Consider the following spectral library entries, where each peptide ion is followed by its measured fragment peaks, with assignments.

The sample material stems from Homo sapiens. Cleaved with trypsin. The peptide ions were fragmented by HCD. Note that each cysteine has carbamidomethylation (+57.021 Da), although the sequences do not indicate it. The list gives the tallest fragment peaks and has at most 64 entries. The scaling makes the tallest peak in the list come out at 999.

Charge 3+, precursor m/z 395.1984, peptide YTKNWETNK
101.072 34
102.055 106 immonium E
104.053 147
110.072 174
119.049 77
120.081 222
127.087 41
129.102 640 y_1-H2O
130.050 28
130.065 73
130.086 164 y_1-NH3
136.076 999 immonium Y
137.104 43
137.117 120
143.118 35
147.044 29
147.113 200 y_1
149.023 52
151.029 30
155.127 90
159.092 56 immonium W
163.133 97
167.020 30
172.977 62
175.119 99
185.129 27
191.118 48
192.102 57
197.613 80
217.107 78
226.119 58
230.150 65
237.123 85 a_2
244.165 33
251.104 27
258.145 27
266.126 83
285.158 55
303.823 26
304.160 65
323.146 82
332.193 52
362.205 141 y_3
375.195 29
401.215 27
422.215 317
451.725 30 y_7-NH3 2+
460.233 86 y_7 2+
472.253 212
473.238 73 y_4-H2O
479.226 29
491.243 72 y_4
502.245 28 y_8-NH3 2+
502.748 29 y_8-NH3 2+ 13C
510.761 161 y_8 2+
530.254 52
536.251 308
553.254 334
571.334 88
635.319 123
642.298 31
659.315 33 y_5-H2O
677.325 54 y_5
791.370 178 y_6
Confidence: 99%

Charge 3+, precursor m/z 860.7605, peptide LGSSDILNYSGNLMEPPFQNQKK
101.071 59 immonium Q
104.053 104 immonium M
110.071 58
120.080 149 immonium F
129.102 92 y_1-H2O
136.075 119 immonium Y
143.117 73 a_2
147.112 65 y_1
171.076 97
171.112 161 b_2
172.070 100 int. GN
201.123 52
228.133 60 int. LN
242.112 75
258.143 67 b_3
290.096 54 int. SSD
369.211 84
427.701 58
442.190 86 b_5-H2O
460.201 144 b_5
493.772 565 y_8 2+
517.305 55 y_4
545.297 60
549.289 61 y_9-H2O 2+
555.271 69 b_6-H2O
557.266 53
573.286 105 b_6
610.300 54
632.262 53
666.312 71
667.833 63
668.337 65
731.462 52
745.373 94
762.375 56
809.401 76 y_14 2+
809.900 93 y_14 2+ 13C
840.432 94
867.435 61
889.487 146 y_7
891.437 92
914.923 56
947.957 119 y_16 2+
948.454 179 y_16 2+ 13C
963.487 60
969.510 63 y_8-NH3
986.537 999 y_8
998.468 272
1004.495 162 y_17 2+
1041.979 52
1042.468 57
1061.536 86
1085.505 57
1097.573 75 y_9-H2O
1115.579 167 y_9
1118.550 56 y_19 2+
1144.532 53
1205.575 53 y_21 2+
1221.566 93 b_12
1234.591 87
1246.632 119
1247.618 80
1334.643 59 b_13
1335.658 67 b_13 13C
Confidence: 99%

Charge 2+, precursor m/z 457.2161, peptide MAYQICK
101.071 168 immonium Q
102.055 54
104.053 647 immonium M
110.071 194
113.071 93
119.049 36
120.080 655
127.086 57
129.102 332 y_1-H2O
130.068 316
130.085 94 y_1-NH3
133.043 58 immonium C(cam)
133.127 123
136.075 999 immonium Y
137.106 34
137.116 259
147.112 151 y_1
152.146 31
155.081 57
155.127 49
158.063 44
159.091 44
170.059 32
175.089 637 a_2
175.119 52
181.097 60
181.139 32
185.127 87
187.143 103
199.180 95
203.084 287 b_2
207.112 48 int. AY-CO
223.106 41
225.122 51
227.174 53
233.164 37
235.107 49 int. AY
242.151 32 int. QI
244.165 44
252.179 48
283.142 53
289.132 53 y_2-H2O
290.116 39 y_2-NH3
292.128 214 int. YQ
307.142 523 y_2
307.176 34
363.164 134 int. AYQ
400.267 37
405.212 49 int. YQI
420.224 333 y_3
421.239 125
486.302 44
530.275 33 y_4-H2O
530.756 31
531.253 210 y_4-NH3
540.298 35
548.286 187 y_4
565.239 39 int. YQIC
598.301 41
627.787 32
676.327 33
711.343 520 y_5
713.341 46
782.383 454 y_6
Confidence: 99%

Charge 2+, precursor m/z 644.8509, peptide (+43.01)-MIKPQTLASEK
110.071 19
124.112 18
129.102 454 y_1-H2O
130.086 82 y_1-NH3
147.059 45 a_1
147.113 129 y_1
166.061 57
175.119 17
201.105 13
215.121 32
226.119 72 int. PQ
237.134 16
240.134 24
242.186 46 int. IK
258.145 59 y_2-H2O
260.143 999 a_2
262.138 27
265.129 58
276.155 47 y_2
288.137 178 b_2
309.156 33 int. PQT-H2O
327.166 81 int. PQT
362.694 20 b_6-H2O 2+
363.187 113 y_3
364.197 14
371.699 17 b_6 2+
396.224 14
412.255 15
414.245 15
416.232 23 b_3
419.236 15 b_7-H2O 2+
422.240 29
434.224 85 y_4
437.236 40 y_8 2+
440.250 53 int. PQTL
483.293 20
492.279 13 y_9-H2O 2+
492.773 14 y_9-NH3 2+
493.277 31
501.285 110 y_9 2+
511.287 58 int. PQTLA
547.309 41 y_5
568.345 21
580.309 19
598.320 21 int. PQTLAS
639.383 34
648.357 81 y_6
709.353 20
726.415 21
727.364 24
742.393 30 b_6
759.388 15 y_7-NH3
776.417 37 y_7
797.407 61
837.450 18
838.436 15
855.460 80
873.469 538 y_8
925.467 18
926.525 15
983.554 29 y_9-H2O
1001.564 177 y_9
1024.535 24
1114.655 15 y_10
Confidence: 99%